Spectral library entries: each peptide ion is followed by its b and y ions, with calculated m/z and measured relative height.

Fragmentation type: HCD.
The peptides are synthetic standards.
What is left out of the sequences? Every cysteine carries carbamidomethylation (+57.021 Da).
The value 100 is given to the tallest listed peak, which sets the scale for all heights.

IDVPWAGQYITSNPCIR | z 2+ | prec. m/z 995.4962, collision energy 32
175.119 25 y1
229.118 22 b2
288.203 3 y2
328.187 6 b3
425.239 7 b4
448.234 3 y3
545.286 56 y4
611.319 4 b5
626.311 2 y10^2
659.329 18 y5
682.356 6 b6
739.377 3 b7
746.361 28 y6
783.380 4 y13^2
831.906 64 y14^2
847.409 69 y7
867.436 3 b8
881.441 5 y15^2
960.493 53 y8
1030.499 2 b9
1123.556 57 y9
1251.615 17 y10
1308.636 100 y11
1379.674 67 y12
1565.753 16 y13
1662.806 22 y14

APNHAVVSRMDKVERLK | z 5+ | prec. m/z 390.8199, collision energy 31
147.113 100 y1
169.097 22 b2
210.603 10 b4^2
260.197 22 y2
322.708 26 y5^2
386.756 17 y6^2
416.298 25 y3
420.199 44 b4
454.262 32 y11^3
466.757 20 b9^2
487.285 23 y12^3
510.964 25 y13^3
545.341 91 y4
556.651 84 y14^3
594.665 23 y15^3
631.356 58 y10^2
644.409 42 y5
680.890 94 y11^2
730.424 60 y12^2
765.943 85 y13^2
772.504 25 y6

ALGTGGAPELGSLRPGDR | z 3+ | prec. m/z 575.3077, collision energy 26
175.119 3 y1
185.128 16 b2
242.150 5 b3
343.198 4 b4
485.775 3 y9^2
528.278 1 b7
598.823 32 y11^2
634.341 6 y12^2
662.852 18 y13^2
691.363 52 y14^2
741.887 16 y15^2
770.397 100 y16^2

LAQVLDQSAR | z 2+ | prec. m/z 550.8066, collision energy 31
175.119 11 y1
185.128 25 b2
246.156 5 y2
313.187 55 b3
333.188 12 y3
345.182 6 y6^2
412.255 14 b4
458.746 8 y8^2
461.247 31 y4
494.265 2 y9^2
525.340 3 b5
576.274 56 y5
640.366 1 b6
689.358 100 y6
788.426 73 y7
916.485 26 y8
987.522 12 y9